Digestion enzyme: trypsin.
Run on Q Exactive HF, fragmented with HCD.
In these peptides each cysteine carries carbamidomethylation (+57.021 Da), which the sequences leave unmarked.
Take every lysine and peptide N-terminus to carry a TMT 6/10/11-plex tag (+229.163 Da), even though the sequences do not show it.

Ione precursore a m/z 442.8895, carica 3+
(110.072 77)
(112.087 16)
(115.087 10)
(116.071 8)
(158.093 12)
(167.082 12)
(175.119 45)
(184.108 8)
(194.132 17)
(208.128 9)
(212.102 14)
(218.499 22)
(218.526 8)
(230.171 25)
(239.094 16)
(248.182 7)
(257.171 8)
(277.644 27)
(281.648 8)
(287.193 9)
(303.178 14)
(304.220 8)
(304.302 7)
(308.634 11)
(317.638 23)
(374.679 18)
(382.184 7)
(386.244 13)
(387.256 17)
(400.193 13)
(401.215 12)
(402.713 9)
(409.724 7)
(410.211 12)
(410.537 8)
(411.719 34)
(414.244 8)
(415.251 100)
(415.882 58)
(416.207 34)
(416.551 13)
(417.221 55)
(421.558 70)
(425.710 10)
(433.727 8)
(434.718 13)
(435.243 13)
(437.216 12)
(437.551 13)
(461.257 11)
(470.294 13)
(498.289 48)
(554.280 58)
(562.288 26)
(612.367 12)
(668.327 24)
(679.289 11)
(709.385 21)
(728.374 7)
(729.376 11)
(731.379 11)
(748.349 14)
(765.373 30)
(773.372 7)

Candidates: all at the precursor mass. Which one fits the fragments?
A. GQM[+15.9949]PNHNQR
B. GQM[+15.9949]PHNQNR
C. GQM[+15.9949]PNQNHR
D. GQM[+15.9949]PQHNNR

Result: A, GQM[+15.9949]PNHNQR.

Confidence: 99%
Peak assignments: imm(H) (110.072), imm(R-NH3) (112.087), y1-NH3 (158.093), y1 (175.119), internal PN-CO (184.108), internal PN (212.102), whole tag (230.171), y4++ (277.644), b1 (287.193), y2 (303.178), y6-NH3++ (374.679), a2 (387.256), y3-NH3 (400.193), b2 (415.251), y3 (417.221), prec-CH4SO+++ (421.558), prec-NH3+++ (437.216), prec-NH3+++ iso1 (437.551), b3-CH4SO (498.289), y4 (554.280), b3 (562.288), y5 (668.327), b5-CH4SO (709.385), y6-NH3 (748.349), y6 (765.373), b5 (773.372)